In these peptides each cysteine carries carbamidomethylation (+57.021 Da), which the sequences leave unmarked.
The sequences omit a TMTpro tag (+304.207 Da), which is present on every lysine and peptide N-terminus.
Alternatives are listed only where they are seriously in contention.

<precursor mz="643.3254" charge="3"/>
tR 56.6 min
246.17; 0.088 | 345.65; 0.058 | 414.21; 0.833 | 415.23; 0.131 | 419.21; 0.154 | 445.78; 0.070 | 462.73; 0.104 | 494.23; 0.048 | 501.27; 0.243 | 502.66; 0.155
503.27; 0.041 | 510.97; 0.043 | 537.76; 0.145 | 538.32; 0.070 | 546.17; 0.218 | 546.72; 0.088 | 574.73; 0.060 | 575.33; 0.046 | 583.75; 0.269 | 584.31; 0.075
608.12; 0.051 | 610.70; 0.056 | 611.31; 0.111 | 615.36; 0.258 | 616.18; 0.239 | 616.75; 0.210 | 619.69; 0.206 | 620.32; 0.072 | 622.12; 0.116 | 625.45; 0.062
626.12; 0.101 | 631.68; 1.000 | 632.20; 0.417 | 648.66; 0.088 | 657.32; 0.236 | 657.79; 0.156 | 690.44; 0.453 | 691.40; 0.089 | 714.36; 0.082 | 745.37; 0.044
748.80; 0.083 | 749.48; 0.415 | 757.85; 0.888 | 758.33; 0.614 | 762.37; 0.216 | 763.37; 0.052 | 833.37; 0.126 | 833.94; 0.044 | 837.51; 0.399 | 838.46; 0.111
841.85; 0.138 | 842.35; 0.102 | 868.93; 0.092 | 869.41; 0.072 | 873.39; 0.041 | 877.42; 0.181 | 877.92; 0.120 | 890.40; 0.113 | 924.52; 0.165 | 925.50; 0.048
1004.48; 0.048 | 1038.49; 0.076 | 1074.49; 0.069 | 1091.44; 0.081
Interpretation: LNSAFSNQM[+15.9949]NSPAAR - very strong, 99%
Modified residues: oxidation on M9; Precursor mass error: +0.1 ppm; Bonds covered: 10 of 14; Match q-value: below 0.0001
Interpreted peaks: {"246.17": "y2", "414.21": "y4", "415.23": "y4 iso1", "445.78": "y8 2+", "501.27": "y5", "502.66": "y9 2+", "510.97": "b7-H2O 2+", "546.17": "y10 2+", "574.73": "b8-H2O 2+", "583.75": "b8 2+", "615.36": "y6", "619.69": "y11 2+", "657.32": "b9 2+", "690.44": "b4", "691.40": "b4 iso1", "714.36": "b10 2+", "745.37": "y7-NH3", "757.85": "b11 2+", "762.37": "y7", "763.37": "y7 iso1", "837.51": "b5", "838.46": "b5 iso1", "841.85": "b13 2+", "873.39": "y8-NH3", "877.42": "b14 2+", "890.40": "y8", "924.52": "b6", "925.50": "b6 iso1", "1004.48": "y9", "1038.49": "b7", "1074.49": "y10-NH3", "1091.44": "y10"}

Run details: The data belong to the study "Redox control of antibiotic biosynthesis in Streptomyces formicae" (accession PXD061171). Source organism: Streptomyces formicae. Experimental condition: material: whole-cell biomass; medium: SFM agar; time: 5 days growth. The peptides result from digestion with trypsin. Acquisition: CID on Orbitrap Eclipse. Fragment masses are of low resolution, good to about 0.5 m/z.